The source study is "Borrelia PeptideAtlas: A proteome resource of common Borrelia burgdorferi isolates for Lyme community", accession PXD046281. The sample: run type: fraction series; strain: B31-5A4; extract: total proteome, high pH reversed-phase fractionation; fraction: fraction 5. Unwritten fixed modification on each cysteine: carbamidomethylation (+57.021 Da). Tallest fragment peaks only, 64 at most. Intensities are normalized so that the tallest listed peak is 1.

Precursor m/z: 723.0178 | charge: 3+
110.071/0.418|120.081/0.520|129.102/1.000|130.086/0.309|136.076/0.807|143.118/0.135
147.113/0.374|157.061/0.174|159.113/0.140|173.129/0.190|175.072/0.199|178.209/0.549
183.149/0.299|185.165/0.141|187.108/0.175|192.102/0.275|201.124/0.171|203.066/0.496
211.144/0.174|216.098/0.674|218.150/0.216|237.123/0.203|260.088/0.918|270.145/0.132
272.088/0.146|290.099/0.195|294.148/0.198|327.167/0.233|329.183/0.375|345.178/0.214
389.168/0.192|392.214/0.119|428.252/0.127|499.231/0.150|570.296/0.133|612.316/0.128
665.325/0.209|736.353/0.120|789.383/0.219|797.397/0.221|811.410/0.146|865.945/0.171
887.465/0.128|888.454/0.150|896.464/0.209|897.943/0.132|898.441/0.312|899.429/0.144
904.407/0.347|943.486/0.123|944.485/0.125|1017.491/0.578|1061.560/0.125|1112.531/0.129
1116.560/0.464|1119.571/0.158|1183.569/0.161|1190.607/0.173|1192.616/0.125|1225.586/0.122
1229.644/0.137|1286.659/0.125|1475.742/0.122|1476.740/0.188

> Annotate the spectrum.
imm H at 110.071 | y1-H2O at 129.102 | y1-NH3 at 130.086 | imm Y at 136.076 | y1 at 147.113 | a2 at 175.072 | b2 at 203.066 | b3 at 260.088 | y2 at 294.148 | int PTYH at 499.231 | y4 at 570.296 | int PTYHL at 612.316 | y6-CH4SO at 736.353 | y15-CH4SO(2+) at 865.945 | y15(2+) at 897.943 | y9 at 1112.531 | y10-CH4SO at 1119.571 | y10 at 1183.569

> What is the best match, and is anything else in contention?
1. SDGLPTYHLANVVDDYLM[+15.9949]K	0.99

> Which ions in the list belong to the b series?
b2 and b3.